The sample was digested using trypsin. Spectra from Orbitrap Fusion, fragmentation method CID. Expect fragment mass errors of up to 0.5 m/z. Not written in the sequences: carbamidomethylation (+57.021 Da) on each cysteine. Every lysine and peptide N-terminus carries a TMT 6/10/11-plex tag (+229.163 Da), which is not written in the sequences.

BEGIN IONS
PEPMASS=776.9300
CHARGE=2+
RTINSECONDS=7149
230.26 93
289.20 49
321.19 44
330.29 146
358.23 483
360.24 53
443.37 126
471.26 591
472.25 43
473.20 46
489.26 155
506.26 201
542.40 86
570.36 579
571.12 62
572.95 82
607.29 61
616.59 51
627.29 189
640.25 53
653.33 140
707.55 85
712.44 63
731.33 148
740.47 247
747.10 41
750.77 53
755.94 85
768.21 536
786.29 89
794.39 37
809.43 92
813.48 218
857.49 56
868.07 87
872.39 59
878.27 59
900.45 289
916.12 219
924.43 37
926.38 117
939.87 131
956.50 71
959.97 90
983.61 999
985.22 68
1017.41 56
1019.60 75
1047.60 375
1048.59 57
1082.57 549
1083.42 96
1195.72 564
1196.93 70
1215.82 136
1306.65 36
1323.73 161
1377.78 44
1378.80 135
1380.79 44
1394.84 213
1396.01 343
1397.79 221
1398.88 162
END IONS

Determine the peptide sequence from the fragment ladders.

With m/z 776.9300 and charge 2+, the precursor has a neutral mass of 1551.845 Da.

y series from the C-terminal end, starting value H2O + H+ (19.018):
y? 506.26: +487.24 = a gap (residues unknown)
y? 653.33: +147.07 = F
y? 813.48: +160.15 = C(+57.02)
y? 926.38: +112.90 = L/I
y? 983.61: +57.23 = G
y? 1082.57: +98.96 = V
y? 1195.72: +113.15 = L/I
From: last y ion; to: whole peptide (MH+); difference: 357.13 = Q with the terminal +229.16

b ions: N-terminus first, starting mass one proton (1.007):
b1 358.23: +357.22 = Q with the terminal +229.16
b2 471.26: +113.03 = L/I
b3 570.36: +99.10 = V
b4 627.29: +56.93 = G
b5 740.47: +113.18 = L/I
b6 900.45: +159.98 = C(+57.02)
b7 1047.60: +147.15 = F
b9 1215.82: +168.22 = a gap that fits A + P (order open)
b10 1378.80: +162.98 = Y
MH+ minus water minus the last b ion: 156.04 = R

That gives QLVGLCF<gap 168.22>YR; these steps do not settle the rest. I and L are not distinguished.

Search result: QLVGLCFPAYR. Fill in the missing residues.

168.22 Da is PA, whose residues add up to 168.090.
Calculated mass 1551.843 Da; observed 1551.845 Da.

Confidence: 0.99
Peak annotations: 506.26 y4 | 653.33 y5 | 813.48 y6 | 926.38 y7 | 983.61 y8 | 1082.57 y9 | 1195.72 y10 | 358.23 b1 | 471.26 b2 | 570.36 b3 | 627.29 b4 | 740.47 b5 | 900.45 b6 | 1047.60 b7 | 1215.82 b9 | 1378.80 b10 | 321.19 y2-17 | 489.26 y4-17 | 330.29 a1 | 443.37 a2 | 542.40 a3 | 712.44 a5 | 1019.60 a7 | 768.21 p-18^2 | 472.25 b2+i | 1048.59 b7+i | 1083.42 y9+i